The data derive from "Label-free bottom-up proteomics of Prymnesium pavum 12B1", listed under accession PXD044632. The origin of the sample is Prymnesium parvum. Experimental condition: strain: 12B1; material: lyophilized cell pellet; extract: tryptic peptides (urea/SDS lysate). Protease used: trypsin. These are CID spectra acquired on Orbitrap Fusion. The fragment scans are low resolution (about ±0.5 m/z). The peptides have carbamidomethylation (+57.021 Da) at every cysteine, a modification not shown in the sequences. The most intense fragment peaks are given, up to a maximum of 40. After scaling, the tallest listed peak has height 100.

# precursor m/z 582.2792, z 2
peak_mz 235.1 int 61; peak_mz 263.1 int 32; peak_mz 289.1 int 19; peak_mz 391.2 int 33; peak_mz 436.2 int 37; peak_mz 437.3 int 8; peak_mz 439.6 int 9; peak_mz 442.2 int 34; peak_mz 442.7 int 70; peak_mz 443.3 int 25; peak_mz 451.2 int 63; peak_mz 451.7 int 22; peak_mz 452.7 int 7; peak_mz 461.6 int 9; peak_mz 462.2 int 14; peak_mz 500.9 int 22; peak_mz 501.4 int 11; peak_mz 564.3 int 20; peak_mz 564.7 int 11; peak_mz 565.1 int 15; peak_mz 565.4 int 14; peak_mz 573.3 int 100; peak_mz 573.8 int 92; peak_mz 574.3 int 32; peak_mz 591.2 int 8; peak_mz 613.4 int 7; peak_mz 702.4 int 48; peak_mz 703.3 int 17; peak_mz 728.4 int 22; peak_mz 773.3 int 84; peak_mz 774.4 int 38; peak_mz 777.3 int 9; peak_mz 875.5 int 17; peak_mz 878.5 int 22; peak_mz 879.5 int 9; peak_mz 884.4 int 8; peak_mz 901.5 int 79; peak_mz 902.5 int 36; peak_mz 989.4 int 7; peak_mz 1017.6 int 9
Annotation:
- y2 +NR, 289.1
- y3 +F, 436.2
- y5 +EH, 702.4
- y6 +A, 773.3
- y7 +Q, 901.5
- y7^2, 451.2
- y8^2 +V, 500.9
- b2 +YV, 263.1
- b3 +Q, 391.2
- b4 +A, 462.2
- b5 +E, 591.2
- b6 +H, 728.4
- b7 +F, 875.5
- b8 +N, 989.4
- y7-NH3, 884.4
- a2, 235.1
- y3+i, 437.3
- y5+i, 703.3
- y6+i, 774.4
- y7+i, 902.5
Match: YVQAEHFNR, probability 99%
Molecular formula: C52H74N16O15 | Error: -7.0 ppm | Matched intensity: 55% | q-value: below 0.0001 | Source protein: EF-hand domain-containing protein (AB1Y20_020672, A0AB34JY38) | Protein positions: 351-359 | Order not shown by the fragments: none